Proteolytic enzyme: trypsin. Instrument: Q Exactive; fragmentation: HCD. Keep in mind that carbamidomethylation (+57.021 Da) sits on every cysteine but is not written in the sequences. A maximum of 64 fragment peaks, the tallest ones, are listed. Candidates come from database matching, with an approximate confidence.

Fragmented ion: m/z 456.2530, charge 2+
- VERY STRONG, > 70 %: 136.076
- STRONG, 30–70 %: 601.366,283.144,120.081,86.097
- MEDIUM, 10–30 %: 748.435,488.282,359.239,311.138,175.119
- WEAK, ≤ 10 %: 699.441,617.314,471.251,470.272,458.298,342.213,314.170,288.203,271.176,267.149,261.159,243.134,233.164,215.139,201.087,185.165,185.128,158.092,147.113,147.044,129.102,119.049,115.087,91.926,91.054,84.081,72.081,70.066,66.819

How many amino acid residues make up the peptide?
Number of residues: 7.

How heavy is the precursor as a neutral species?
The neutral mass is 910.491 Da, from (m/z − 1.00728) × 2.

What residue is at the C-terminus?
Arginine, R.

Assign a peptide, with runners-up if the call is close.
* YFIEALR 99%

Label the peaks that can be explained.
175.12 = y1 | 288.20 = y2 | 359.24 = y3 | 488.28 = y4 | 601.37 = y5 | 748.44 = y6 | 311.14 = b2 | 158.09 = y1-NH3 | 271.18 = y2-NH3 | 342.21 = y3-NH3 | 470.27 = y4-H2O | 471.25 = y4-NH3 | 283.14 = a2 | 185.13 = internal-AL | 201.09 = internal-EA | 215.14 = internal-IE-CO | 233.16 = internal-FI-CO | 243.13 = internal-IE | 261.16 = internal-FI | 314.17 = internal-IEA | 86.10 = L/I immonium | 120.08 = F immonium | 136.08 = Y immonium

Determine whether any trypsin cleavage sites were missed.
None.

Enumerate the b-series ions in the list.
b2.

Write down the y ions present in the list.
y1, y2, y3, y4, y5 and y6.

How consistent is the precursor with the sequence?
theoretical_mz=456.2529; error=+0.2 ppm.